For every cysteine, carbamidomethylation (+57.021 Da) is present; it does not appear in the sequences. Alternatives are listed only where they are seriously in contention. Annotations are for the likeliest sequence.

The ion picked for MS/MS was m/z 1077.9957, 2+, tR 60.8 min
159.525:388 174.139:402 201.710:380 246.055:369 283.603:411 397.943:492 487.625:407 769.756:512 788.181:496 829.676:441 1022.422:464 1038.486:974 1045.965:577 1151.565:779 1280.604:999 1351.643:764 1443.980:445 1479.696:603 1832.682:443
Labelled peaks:
1038.486: y9
1151.565: y10
1280.604: y11
1351.643: y12
1479.696: y13
Top hit: ATGEESTQAEISCESPFLAK
How sure: good
Mods: only the fixed ones
Error: -0.8 ppm
Explained intensity: 40%
Backbone bonds with an ion: 5 of 19
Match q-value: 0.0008
Protein match: Microtubule-associated protein 2 (MAP2, P11137)
Neutral mass: 2153.977 Da
Stretches of unproven order: A1-T7, S12-K20

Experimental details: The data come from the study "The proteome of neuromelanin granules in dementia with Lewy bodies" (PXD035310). Taxonomy: Homo sapiens. Enzymatic digestion was performed using trypsin. Measured on Orbitrap Fusion Lumos (HCD).